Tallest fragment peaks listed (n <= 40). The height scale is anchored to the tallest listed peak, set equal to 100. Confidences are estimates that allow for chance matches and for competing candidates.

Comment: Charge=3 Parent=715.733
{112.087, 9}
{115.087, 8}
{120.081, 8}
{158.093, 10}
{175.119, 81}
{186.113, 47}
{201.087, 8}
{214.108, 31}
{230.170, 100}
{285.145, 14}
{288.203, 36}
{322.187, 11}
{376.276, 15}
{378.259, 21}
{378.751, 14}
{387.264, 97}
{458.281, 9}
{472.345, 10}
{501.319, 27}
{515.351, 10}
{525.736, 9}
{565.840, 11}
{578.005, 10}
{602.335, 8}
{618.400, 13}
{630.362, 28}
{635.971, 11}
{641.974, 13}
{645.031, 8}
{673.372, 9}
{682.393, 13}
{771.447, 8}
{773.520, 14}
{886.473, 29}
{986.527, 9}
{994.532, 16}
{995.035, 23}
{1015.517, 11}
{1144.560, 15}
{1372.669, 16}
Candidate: (tmt)-IAEK(succ)DEEIDQLK(tmt)R
Estimated confidence: fairly confident
Mods: a TMT 6/10/11-plex tag on the N-terminus, succinylation on K4 and a TMT 6/10/11-plex tag on K12 | Chemical formula: C87[13C]8H159N21[15N]2O32 | Monoisotopic mass: 2144.1731 Da | Intensity explained: 58% | Bonds covered: 6 of 12 | Measured neutral mass: 2144.177 Da
Labelled peaks: 175.12: y1 +R, 773.52: y4 +QLK(tmt), 387.26: y4++, 501.32: y6++ +ID, 565.84: y7++ +E, 630.36: y8++ +E, 771.45: b4, 886.47: b5 +D, 1015.52: b6 +E, 1144.56: b7 +E, 1372.67: b9 +ID, 158.09: y1-NH3, 515.35: y2-NH3, 378.75: y4-NH3++, 201.09: int AE, 112.09: imm(R-NH3), 230.17: whole tag

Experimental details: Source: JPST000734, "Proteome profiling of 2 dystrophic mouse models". The sample originates from Mus musculus. Sample details: strain: C57BL/6 background; material: tibialis anterior muscle; health: mixed: healthy and Duchenne muscular dystrophy models; multiplexed genotypes: wild type, mdx, mdx52 (3 mice each); fraction: IEF fraction 22. The enzyme used for digestion was trypsin. Measured on Q Exactive (HCD).